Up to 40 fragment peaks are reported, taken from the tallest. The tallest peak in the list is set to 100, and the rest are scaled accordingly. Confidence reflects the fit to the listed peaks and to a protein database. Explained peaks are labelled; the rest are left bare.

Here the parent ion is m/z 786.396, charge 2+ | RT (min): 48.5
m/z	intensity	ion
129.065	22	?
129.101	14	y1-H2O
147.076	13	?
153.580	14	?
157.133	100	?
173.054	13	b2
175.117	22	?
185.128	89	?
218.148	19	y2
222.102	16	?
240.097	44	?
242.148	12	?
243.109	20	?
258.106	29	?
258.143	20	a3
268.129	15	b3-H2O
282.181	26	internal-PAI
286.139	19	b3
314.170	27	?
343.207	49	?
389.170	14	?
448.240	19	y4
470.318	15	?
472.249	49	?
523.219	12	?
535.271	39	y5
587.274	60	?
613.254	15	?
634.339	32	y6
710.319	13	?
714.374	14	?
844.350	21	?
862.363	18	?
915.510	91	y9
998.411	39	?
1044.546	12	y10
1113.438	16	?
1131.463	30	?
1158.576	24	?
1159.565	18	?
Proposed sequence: DGLQNEPAIVSTEAK (confidence 99%)
PTMs: none; Share of listed intensity explained: 28%; Cleavages seen: 8 of 14; Measured neutral mass: 1570.777 Da; Stretches of unproven order: D1-G2, Q4-N5, P7-I9, T12-E13, A14-K15

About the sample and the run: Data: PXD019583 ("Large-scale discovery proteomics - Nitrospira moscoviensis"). Organism: Nitrospira moscoviensis. Deep discovery proteomics of the nitrite-oxidizing bacterium Nitrospira moscoviensis grown on nitrite in a membrane bioreactor, to confirm expression of a genome-scale metabolic model. A soluble/whole-cell protein digest was split into 8 high pH reversed-phase fractions, and a membrane protein fraction was digested with five protease schemes; each was injected in duplicate. Enzyme used for proteolysis: trypsin. Run on Q Exactive.